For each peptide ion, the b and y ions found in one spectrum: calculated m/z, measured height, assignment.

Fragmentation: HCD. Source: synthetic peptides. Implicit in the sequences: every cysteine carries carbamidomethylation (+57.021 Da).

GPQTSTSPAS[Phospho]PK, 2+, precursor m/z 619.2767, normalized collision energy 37
147.1128   0.130 y1 / 155.0815   1.000 b2 / 244.1656   0.750 y2 / 283.1401   0.390 b3 /
384.1704   0.200 y7^2 / 411.1639   0.140 y3 / 579.2538   0.900 y5 / 666.2858   0.390 y6 /
767.3335   0.400 y7 / 854.3655   0.650 y8 / 955.4132   0.650 y9

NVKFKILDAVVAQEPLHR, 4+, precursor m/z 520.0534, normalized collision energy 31
175.1190   0.160 y1 / 214.1186   0.050 b2 / 261.6610   0.100 y4^2 / 309.1921   0.100 b5^2 /
312.1779   0.110 y2 / 317.1786   0.060 y8^3 / 350.2014   0.020 y9^3 / 365.7342   0.090 b6^2 /
390.2116   0.190 y6^2 / 422.2762   0.060 b7^2 / 425.2619   0.050 y3 / 425.7301   0.430 y7^2 /
475.2643   0.720 y8^2 / 479.7896   0.060 b8^2 / 515.3082   0.110 b9^2 / 522.3147   1.000 y4 /
524.7985   0.190 y9^2 / 560.3171   0.200 y10^2 / 564.8424   0.080 b10^2 / 614.3766   0.030 b11^2 /
617.3770   0.380 b5 / 617.8306   0.450 y11^2 / 651.3573   0.460 y5 / 674.3726   0.190 y12^2 /
730.4610   0.470 b6 / 730.9146   0.050 y13^2 / 779.4158   0.400 y6 / 843.5451   0.070 b7 /
850.4530   0.760 y7 / 949.5214   0.370 y8 / 958.5720   0.070 b8 / 1029.6091   0.180 b9 /
1128.6776   0.050 b10

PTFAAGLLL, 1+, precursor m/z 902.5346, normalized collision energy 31
199.1077   0.430 b2 / 245.1860   0.110 y2 / 346.1761   0.670 b3 / 417.2133   0.970 b4 /
488.2504   0.350 b5 / 545.2719   0.830 b6 / 658.3559   1.000 b7 / 771.4399   0.300 b8

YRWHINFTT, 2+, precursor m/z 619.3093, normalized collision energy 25
120.0655   0.030 y1 / 221.1132   0.120 y2 / 320.1717   0.060 b2 / 322.1586   0.030 b4^2 /
368.1816   0.060 y3 / 378.7007   0.040 b5^2 / 435.7221   0.630 b6^2 / 482.2245   0.060 y4 /
506.2510   0.050 b3 / 509.2563   0.950 b7^2 / 537.7776   0.140 y8^2 / 559.7802   1.000 b8^2 /
595.3086   0.040 y5 / 643.3099   0.270 b4 / 732.3675   0.040 y6 / 756.3940   0.460 b5 /
870.4370   0.230 b6 / 918.4468   0.050 y7 / 1017.5054   0.160 b7 / 1118.5530   0.010 b8

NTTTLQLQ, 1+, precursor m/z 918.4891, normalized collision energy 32
147.0764   0.650 y1 / 216.0979   1.000 b2 / 260.1605   0.600 y2 / 317.1456   0.100 b3 /
388.2191   0.283 y3 / 418.1932   0.283 b4 / 501.3031   0.117 y4 / 531.2773   0.300 b5 /
602.3508   0.067 y5 / 659.3359   0.200 b6 / 772.4199   0.200 b7

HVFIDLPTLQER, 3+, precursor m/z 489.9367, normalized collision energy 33
175.1190   0.140 y1 / 237.1346   0.560 b2 / 273.1557   0.020 y4^2 / 304.1616   0.070 y2 /
363.2027   0.040 b6^2 / 372.2060   0.470 y6^2 / 384.2030   0.210 b3 / 432.2201   0.270 y3 /
497.2871   0.160 b4 / 545.3042   0.430 y4 / 612.3140   1.000 b5 / 646.3519   0.630 y5 /
647.3455   0.160 b11^2 / 725.3981   0.650 b6 / 743.4046   0.660 y6

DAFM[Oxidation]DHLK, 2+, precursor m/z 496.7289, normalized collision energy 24
147.1128   0.190 y1 / 187.0713   0.310 b2 / 260.1969   0.140 y2 / 334.1397   0.110 b3 /
397.2558   0.100 y3 / 403.6969   1.000 y6^2 / 439.2155   0.440 y7^2 / 481.1751   0.030 b4 /
512.2827   0.170 y4 / 596.2021   0.020 b5 / 659.3181   0.450 y5 / 733.2610   0.110 b6 /
806.3865   0.630 y6 / 846.3451   0.150 b7

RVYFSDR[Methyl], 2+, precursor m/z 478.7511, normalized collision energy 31
189.1346   1.000 y1 / 256.1768   0.030 b2 / 391.1936   0.020 y3 / 419.2401   0.060 b3 /
538.2620   0.080 y4 / 566.3085   0.090 b4 / 653.3406   0.100 b5 / 701.3253   0.390 y5 /
768.3675   0.790 b6 / 800.3937   0.300 y6

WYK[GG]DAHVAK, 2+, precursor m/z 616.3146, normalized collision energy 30
147.1128   0.380 y1 / 218.1499   0.440 y2 / 317.2183   0.220 y3 / 350.1499   0.140 b2 /
441.7432   0.140 y7^2 / 454.2773   0.140 y4 / 458.2090   0.100 b6^2 / 507.7432   0.050 b7^2 /
523.2749   0.420 y8^2 / 525.3143   0.300 y5 / 543.2618   0.070 b8^2 / 592.2878   0.210 b3 /
640.3413   0.590 y6 / 707.3148   0.080 b4 / 882.4792   1.000 y7 / 915.4108   0.170 b6 /
1014.4792   0.220 b7 / 1045.5425   0.480 y8 / 1085.5164   0.130 b8

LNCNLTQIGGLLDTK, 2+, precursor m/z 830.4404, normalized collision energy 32
147.1128   0.180 y1 / 228.1343   0.470 b2 / 248.1605   0.570 y2 / 363.1874   0.340 y3 /
388.1649   0.360 b3 / 476.2715   0.330 y4 / 502.2079   0.180 b4 / 589.3555   0.130 y5 /
615.2919   0.060 b5 / 646.3770   0.190 y6 / 703.3985   1.000 y7 / 816.4825   0.550 y8 /
844.3982   0.050 b7 / 944.5411   0.160 y9 / 957.4822   0.040 b8 / 1045.5887   0.550 y10 /
1158.6729   0.160 y11 / 1272.7158   0.130 y12 / 1432.7465   0.040 y13